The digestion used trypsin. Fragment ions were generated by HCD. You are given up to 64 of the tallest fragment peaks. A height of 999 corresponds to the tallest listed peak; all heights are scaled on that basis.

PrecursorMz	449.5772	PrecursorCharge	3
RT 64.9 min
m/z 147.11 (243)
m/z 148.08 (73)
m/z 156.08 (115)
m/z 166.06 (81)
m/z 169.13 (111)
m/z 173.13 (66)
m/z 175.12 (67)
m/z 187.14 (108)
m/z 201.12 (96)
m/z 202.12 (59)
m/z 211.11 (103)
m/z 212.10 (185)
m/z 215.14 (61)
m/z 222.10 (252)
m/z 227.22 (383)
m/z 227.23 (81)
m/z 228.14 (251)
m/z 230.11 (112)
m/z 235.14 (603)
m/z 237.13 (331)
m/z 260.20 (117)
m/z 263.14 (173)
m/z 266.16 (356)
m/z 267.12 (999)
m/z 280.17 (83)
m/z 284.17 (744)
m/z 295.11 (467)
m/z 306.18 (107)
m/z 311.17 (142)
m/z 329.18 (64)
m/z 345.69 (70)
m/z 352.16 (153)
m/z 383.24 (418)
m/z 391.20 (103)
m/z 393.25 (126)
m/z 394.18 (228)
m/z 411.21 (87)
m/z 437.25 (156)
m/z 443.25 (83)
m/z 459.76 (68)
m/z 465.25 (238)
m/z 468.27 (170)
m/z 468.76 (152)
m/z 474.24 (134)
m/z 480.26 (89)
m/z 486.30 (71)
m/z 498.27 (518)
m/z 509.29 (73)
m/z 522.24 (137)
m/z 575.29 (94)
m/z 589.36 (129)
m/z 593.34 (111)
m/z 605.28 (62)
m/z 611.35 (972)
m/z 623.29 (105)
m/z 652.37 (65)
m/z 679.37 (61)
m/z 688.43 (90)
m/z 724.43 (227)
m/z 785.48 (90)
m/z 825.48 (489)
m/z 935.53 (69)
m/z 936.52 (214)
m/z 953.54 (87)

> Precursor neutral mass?
Using (m/z − 1.00728) × 3, the mass is 1345.710 Da.

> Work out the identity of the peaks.
y1 147.11
y2 284.17
y3 383.24
y4 498.27
y5 611.35
y5++ 306.18
y6 724.43
y7 825.48
y8 953.54
b2 295.11
b3 394.18
b4 522.24
b5 623.29
y2-H2O 266.16
y4-H2O 480.26
y5-H2O 593.34
y8-H2O 935.53
y8-NH3 936.52
y8-H2O++ 468.27
y8-NH3++ 468.76
b5-H2O 605.28
a2 267.12
internal TI-CO 187.14
internal QT-CO 202.12
internal QT-H2O 212.10
internal TI 215.14
internal VQ 228.14
internal QT 230.11
internal YV-CO 235.14
internal VH 237.13
internal YV 263.14
internal VQT-H2O 311.17
internal VQT 329.18
internal DVH 352.16
internal YVQ 391.20
internal LDVH 465.25

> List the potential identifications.
  MYVQTILDVHK - 0.99